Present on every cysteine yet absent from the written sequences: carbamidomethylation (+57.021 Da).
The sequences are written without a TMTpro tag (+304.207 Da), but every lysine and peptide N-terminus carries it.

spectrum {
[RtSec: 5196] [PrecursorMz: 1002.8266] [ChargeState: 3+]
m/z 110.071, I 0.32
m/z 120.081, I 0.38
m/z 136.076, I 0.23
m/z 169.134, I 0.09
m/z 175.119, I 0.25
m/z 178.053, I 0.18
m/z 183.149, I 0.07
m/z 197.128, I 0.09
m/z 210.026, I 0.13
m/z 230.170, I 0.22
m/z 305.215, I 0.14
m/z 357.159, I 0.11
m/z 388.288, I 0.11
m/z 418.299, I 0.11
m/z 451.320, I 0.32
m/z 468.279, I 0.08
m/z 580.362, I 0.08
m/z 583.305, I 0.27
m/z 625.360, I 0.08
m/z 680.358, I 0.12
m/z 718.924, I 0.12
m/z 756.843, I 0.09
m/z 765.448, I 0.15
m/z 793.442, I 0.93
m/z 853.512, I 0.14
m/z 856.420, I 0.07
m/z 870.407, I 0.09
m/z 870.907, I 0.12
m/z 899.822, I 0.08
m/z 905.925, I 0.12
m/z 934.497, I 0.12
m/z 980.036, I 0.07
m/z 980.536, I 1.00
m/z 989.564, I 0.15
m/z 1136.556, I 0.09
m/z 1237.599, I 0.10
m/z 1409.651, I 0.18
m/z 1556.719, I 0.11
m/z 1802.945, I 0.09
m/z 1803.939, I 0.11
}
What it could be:
* YDPIPVCTSLFGDTSDTTSTGLAQR (0.90)
Precursor error: -1.1 ppm | Matched intensity: 52% | Cleavages seen: 11 of 24 | Measured neutral mass: 3005.458 Da
Ion assignments: 120.081 Imm-F, 136.076 Imm-Y, 169.134 int PV-CO, 175.119 y1, 197.128 int PV, 305.215 intact tag, 357.159 int PVC, 468.279 b1, 583.305 b2, 680.358 b3, 765.448 a4, 793.442 b4, 870.407 y17-NH3²⁺, 870.907 y17-NH3²⁺ iso1, 934.497 y9, 989.564 b6, 1136.556 y11, 1237.599 y12, 1409.651 y14, 1556.719 y15

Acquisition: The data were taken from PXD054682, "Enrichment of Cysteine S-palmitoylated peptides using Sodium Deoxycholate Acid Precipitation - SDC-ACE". The study's record names Acyrthosiphon pisum and Mus musculus. Sample conditions: material: tissue membrane protein fraction (pooled TMT mix of six tissues); tmt channels: kidney, heart, brain, liver, brown adipose tissue, white adipose tissue (2 replicates each), tissue mixture; extract: SDC-ACE enriched de-palmitoylated peptides; method: TMTpro labelling, high pH RP fractionation, Orbitrap Exploris 480, HCD; fraction: high pH fraction 05. Protein cleavage by trypsin. Fragmentation | HCD.